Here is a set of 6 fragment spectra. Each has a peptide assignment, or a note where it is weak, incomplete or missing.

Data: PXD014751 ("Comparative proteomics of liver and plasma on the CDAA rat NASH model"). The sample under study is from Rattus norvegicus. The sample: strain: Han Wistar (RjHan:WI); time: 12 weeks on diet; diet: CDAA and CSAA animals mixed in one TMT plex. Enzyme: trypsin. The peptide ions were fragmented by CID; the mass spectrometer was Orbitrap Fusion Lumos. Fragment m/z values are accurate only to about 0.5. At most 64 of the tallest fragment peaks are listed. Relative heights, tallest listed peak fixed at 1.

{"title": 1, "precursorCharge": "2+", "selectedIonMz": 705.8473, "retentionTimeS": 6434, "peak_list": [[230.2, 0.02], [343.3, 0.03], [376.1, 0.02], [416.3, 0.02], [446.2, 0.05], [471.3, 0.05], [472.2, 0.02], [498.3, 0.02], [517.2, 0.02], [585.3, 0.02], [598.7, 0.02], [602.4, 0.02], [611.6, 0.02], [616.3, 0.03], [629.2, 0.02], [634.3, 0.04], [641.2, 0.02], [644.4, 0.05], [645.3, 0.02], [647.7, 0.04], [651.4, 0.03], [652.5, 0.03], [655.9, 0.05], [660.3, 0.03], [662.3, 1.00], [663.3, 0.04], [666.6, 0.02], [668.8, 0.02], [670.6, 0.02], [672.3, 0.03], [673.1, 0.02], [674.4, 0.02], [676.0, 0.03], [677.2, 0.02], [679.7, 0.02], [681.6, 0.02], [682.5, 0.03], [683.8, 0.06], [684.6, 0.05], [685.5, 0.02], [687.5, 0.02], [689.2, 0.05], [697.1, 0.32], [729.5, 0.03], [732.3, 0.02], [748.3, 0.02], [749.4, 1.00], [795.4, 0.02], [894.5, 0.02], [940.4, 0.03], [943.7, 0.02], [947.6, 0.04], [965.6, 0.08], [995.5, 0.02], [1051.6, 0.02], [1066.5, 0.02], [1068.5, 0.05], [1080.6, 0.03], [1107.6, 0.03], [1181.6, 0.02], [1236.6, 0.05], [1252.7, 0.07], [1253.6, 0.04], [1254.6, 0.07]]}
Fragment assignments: {"662.3": "y5", "940.4": "y7 +YD", "1068.5": "y8 +Q", "343.3": "b1 +[TMT6plex]-L", "471.3": "b2 +Q", "634.3": "b3 +Y", "749.4": "b4 +D", "947.6": "b6 +PT", "1107.6": "b7 +C[Carbamidomethyl]", "1236.6": "b8 +E", "446.2": "y3-H2O", "616.3": "b3-H2O", "697.1": "parent-H2O^2", "663.3": "y5+i"}
Peptide: [TMT6plex]-LQYDPTC[Carbamidomethyl]ER
ID confidence: almost certain, 99%
Error: -0.8 ppm
Share of listed intensity explained: 66%
Bond coverage: 7 of 8
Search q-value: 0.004
From protein: Complement C8 alpha chain (C8a, D3ZWD6)
Location: 188-196

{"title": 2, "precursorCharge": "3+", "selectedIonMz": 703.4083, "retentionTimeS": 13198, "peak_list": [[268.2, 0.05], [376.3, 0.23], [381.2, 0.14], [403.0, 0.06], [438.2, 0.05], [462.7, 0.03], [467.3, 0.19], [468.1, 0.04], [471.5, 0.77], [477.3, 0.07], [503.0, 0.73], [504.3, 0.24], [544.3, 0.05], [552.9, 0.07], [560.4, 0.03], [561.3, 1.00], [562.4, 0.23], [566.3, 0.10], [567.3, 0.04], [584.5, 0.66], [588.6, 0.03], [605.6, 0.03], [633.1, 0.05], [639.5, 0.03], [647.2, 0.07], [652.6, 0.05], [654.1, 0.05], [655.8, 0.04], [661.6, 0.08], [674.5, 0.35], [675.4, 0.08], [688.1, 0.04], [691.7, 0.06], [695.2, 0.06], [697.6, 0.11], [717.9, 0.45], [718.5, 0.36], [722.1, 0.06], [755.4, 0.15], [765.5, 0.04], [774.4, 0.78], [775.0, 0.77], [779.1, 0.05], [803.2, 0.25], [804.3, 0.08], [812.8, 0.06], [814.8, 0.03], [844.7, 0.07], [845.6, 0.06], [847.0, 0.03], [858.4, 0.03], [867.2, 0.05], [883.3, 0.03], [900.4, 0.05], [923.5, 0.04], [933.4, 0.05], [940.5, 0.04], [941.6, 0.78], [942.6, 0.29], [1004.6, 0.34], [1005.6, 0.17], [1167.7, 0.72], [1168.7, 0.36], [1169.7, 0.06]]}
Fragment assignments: {"376.3": "y1 +K[TMT6plex]", "504.3": "y2 +Q", "561.3": "y3 +G", "674.5": "y4 +L", "844.7": "y6 +GI", "941.6": "y7 +P", "471.5": "y7^2", "552.9": "y8^2 +Y", "588.6": "y9^2 +A", "933.4": "b6", "467.3": "b6^2", "1004.6": "b7 +A", "503.0": "b7^2", "1167.7": "b8 +Y", "584.5": "b8^2", "661.6": "b10^2 +PG", "717.9": "b11^2 +I", "774.4": "b12^2 +L", "803.2": "b13^2 +G", "867.2": "b14^2 +Q", "765.5": "b12-H2O^2", "697.6": "parent-H2O^3", "562.4": "y3+i", "675.4": "y4+i", "942.6": "y7+i", "1005.6": "b7+i", "1168.7": "b8+i"}
Peptide: [TMT6plex]-TVNFLEAYPGILGQK[TMT6plex]
ID confidence: almost certain, 99%
Error: -2.5 ppm
Share of listed intensity explained: 75%
Bond coverage: 9 of 14
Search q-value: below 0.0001
From protein: Peroxisomal acyl-coenzyme A oxidase 3 (Acox3, Q63448)
Location: 485-499

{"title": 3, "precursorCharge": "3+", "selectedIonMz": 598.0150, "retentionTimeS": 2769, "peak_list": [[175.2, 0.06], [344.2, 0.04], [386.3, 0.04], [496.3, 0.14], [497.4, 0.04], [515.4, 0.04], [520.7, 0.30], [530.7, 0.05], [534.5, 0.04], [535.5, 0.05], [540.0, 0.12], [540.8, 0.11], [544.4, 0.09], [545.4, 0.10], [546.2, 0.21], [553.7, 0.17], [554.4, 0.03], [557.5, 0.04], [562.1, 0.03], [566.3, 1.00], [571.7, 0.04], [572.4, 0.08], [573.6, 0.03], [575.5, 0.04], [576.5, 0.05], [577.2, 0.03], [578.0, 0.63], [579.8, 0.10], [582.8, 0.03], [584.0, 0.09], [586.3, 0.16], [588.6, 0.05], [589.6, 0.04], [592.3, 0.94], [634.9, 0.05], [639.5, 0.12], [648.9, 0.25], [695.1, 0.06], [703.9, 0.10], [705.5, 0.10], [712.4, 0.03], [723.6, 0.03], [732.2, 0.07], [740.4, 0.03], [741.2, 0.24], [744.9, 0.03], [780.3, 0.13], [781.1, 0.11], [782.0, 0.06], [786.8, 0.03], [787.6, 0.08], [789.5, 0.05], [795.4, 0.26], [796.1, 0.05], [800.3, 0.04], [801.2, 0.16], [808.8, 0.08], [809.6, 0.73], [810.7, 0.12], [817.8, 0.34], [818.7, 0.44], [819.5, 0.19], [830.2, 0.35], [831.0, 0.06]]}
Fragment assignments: {"175.2": "y1 +R", "496.3": "y4 +IAH", "712.4": "y6 +SE", "535.5": "y7^2 +K[TMT6plex]", "639.5": "y9^2 +AH", "703.9": "y10^2 +E", "386.3": "b1 +[TMT6plex]-R", "515.4": "b2 +E", "586.3": "b3 +A", "723.6": "b4 +H", "648.9": "b7^2 +K[TMT6plex]SE", "741.2": "b9^2 +IA", "809.6": "b10^2 +H", "705.5": "b8^2 or b4-H2O", "592.3": "parent-H2O^3"}
Peptide: [TMT6plex]-REAHK[TMT6plex]SEIAHR
ID confidence: almost certain, 99%
Error: -2.1 ppm
Share of listed intensity explained: 32%
Bond coverage: 8 of 10
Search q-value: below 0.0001
From protein: Albumin (Alb, P02770)
Location: 24-34

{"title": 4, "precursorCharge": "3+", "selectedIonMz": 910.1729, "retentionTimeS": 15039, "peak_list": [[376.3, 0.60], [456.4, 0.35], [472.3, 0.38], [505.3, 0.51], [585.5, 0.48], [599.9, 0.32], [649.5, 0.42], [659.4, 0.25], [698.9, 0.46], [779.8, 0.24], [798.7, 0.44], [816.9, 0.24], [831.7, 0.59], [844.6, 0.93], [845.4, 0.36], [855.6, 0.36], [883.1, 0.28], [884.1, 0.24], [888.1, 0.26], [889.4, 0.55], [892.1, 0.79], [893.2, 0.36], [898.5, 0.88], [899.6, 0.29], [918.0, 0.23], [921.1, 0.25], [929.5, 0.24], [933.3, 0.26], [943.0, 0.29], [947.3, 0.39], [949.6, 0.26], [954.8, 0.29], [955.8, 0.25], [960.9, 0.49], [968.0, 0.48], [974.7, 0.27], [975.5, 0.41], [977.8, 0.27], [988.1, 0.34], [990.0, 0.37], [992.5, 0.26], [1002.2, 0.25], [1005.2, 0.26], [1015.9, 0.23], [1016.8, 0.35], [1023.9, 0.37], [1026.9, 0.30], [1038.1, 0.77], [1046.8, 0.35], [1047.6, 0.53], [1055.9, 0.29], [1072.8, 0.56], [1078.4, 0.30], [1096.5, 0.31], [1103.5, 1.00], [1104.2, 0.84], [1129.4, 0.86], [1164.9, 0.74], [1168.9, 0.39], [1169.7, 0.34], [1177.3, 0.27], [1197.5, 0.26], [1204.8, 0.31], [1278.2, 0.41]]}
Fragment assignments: {"472.3": "y4", "585.5": "y5 +I", "1204.8": "y10", "649.5": "b11^2", "1072.8": "b18^2", "1129.4": "b19^2 +I", "1164.9": "b20^2 +A", "1278.2": "b22^2 +LI", "698.9": "b12^2 or y6", "844.6": "b6 or b14^2", "943.0": "y17^2 or b16-H2O^2"}
Peptide: [TMT6plex]-GYPPSIPADAVVQYDVELIALIR
ID confidence: about even, 60%
Next best: none of these - about even, 40%

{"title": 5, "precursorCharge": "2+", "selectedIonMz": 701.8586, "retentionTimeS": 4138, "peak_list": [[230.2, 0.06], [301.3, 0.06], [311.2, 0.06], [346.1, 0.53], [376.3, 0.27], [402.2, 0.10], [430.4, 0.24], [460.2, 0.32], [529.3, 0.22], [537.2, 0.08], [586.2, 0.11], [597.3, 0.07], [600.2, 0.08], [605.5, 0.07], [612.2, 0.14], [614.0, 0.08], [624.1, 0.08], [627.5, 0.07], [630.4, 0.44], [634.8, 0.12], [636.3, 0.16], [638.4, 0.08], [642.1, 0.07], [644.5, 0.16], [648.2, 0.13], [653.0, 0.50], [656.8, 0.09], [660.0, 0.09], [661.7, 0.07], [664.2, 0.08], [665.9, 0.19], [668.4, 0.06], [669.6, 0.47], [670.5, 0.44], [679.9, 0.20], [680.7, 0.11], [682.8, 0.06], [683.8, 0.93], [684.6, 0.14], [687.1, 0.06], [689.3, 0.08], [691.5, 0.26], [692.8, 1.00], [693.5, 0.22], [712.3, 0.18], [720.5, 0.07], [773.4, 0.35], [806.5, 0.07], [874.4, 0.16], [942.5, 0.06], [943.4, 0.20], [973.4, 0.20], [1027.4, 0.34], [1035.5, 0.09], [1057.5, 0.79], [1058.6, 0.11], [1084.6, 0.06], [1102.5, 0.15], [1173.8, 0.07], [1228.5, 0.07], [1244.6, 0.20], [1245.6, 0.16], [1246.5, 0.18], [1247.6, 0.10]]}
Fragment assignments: {"346.1": "y3 +GNR", "773.4": "y7", "874.4": "y8 +T", "973.4": "y9 +V", "1102.5": "y10 +E", "301.3": "b1 +[TMT6plex]-A", "430.4": "b2 +E", "529.3": "b3 +V", "630.4": "b4 +T", "942.5": "b7 +PSQ", "1057.5": "b8 +D", "1228.5": "b10 +GN", "1084.6": "y10-H2O", "612.2": "b4-H2O", "402.2": "a2", "692.8": "parent-H2O^2", "1058.6": "b8+i"}
Peptide: [TMT6plex]-AEVTPSQDGNR
ID confidence: almost certain, 99%
Error: -1.8 ppm
Share of listed intensity explained: 38%
Bond coverage: 7 of 10
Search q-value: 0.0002
From protein: Kelch-like ECH-associated protein 1 (Keap1, P57790)
Location: 40-50

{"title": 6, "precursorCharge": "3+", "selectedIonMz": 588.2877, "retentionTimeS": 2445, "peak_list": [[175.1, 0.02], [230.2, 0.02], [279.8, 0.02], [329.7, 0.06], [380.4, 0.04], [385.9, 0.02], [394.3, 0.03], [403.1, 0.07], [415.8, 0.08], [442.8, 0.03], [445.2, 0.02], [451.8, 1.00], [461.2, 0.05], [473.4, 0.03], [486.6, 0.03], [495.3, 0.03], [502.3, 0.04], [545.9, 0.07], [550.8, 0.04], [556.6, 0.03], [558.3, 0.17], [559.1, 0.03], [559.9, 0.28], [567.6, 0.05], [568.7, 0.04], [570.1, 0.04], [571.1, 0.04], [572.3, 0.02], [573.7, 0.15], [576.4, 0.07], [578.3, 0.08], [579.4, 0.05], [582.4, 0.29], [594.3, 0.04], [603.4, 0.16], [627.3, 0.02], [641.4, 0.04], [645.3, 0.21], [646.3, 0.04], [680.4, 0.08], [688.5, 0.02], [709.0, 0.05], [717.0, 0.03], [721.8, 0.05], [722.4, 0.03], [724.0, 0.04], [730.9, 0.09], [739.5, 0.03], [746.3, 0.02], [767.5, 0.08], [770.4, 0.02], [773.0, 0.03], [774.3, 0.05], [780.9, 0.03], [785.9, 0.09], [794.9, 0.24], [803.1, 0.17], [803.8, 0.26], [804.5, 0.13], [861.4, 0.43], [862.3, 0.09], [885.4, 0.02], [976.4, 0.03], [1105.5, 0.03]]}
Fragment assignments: {"175.1": "y1 +R", "461.2": "y4 +GTQ", "558.3": "y5 +P", "645.3": "y6 +S", "774.3": "y7 +E", "861.4": "y8 +S", "976.4": "y9 +D", "1105.5": "y10 +E", "688.5": "y13^2 +GGR", "724.0": "y14^2 +A", "445.2": "b3 +[TMT6plex]-SAG", "502.3": "b4 +G", "451.8": "b7^2 +RED", "495.3": "b8^2 +S", "559.9": "b9^2 +E", "603.4": "b10^2 +S", "680.4": "b12^2 +PG", "730.9": "b13^2 +T", "794.9": "b14^2 +Q", "627.3": "y6-H2O", "641.4": "b5-NH3", "770.4": "b6-NH3", "785.9": "b14-H2O^2", "582.4": "parent-H2O^3", "559.1": "y5+i", "646.3": "y6+i", "862.3": "y8+i"}
Peptide: [TMT6plex]-SAGGREDSESPGTQR
ID confidence: almost certain, 99%
Error: -1.8 ppm
Share of listed intensity explained: 63%
Bond coverage: 14 of 14
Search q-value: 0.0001
From protein: Jupiter microtubule associated homolog 1 (Jpt1, Q6AXU6)
Location: 65-79